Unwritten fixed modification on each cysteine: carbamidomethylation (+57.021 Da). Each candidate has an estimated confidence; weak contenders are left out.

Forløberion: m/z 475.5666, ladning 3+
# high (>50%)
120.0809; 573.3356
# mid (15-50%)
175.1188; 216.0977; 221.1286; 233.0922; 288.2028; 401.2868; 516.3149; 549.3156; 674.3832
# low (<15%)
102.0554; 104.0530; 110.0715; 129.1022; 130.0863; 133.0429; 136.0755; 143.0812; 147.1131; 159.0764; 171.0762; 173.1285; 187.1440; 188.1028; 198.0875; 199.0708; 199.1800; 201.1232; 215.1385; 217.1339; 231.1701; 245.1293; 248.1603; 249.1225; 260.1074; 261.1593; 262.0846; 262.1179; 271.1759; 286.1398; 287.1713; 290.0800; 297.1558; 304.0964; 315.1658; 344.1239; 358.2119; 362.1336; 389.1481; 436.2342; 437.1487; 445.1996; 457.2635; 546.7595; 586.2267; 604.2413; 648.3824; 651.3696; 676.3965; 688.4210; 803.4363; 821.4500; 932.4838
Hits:
1. NTVCEFTGDILR [0.99]
Precursor mass error: +1.0 ppm; Source protein: Vacuolar proton pump subunit B (PSYICH_LOCUS592, A0A9P0CH32); Protein positions: 94-105; Species: Psylliodes chrysocephalus; Measured neutral mass: 1423.678 Da
Annotation: imm. E at 102.0554; imm. F at 120.0809; imm. C(cam) at 133.0429; internal TG at 159.0764; internal TV-CO at 173.1285; y1 at 175.1188; a2 at 188.1028; b2-H2O at 198.0875; b2-NH3 at 199.0708; internal TV at 201.1232; b2 at 216.0977; internal FT-CO at 221.1286; internal FT at 249.1225; internal VC at 260.1074; internal CE-CO at 262.0846; y2-NH3 at 271.1759; internal GDI at 286.1398; y5++ at 287.1713; y2 at 288.2028; internal CE at 290.0800; b3-H2O at 297.1558; b3 at 315.1658; internal VCE at 389.1481; y3 at 401.2868; internal CEF at 437.1487; y4 at 516.3149; y9-H2O++ at 546.7595; y5 at 573.3356; b5-H2O at 586.2267; b5 at 604.2413; y6 at 674.3832; y7-H2O at 803.4363; y7 at 821.4500; y8-H2O at 932.4838

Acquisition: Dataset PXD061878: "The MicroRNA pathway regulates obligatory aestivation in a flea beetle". The origin of the sample is Psylliodes chrysocephalus. Sample conditions: material: whole body, adult females (pool of 4). Peptides were generated by digestion with trypsin. Data were collected with HCD fragmentation on Q Exactive.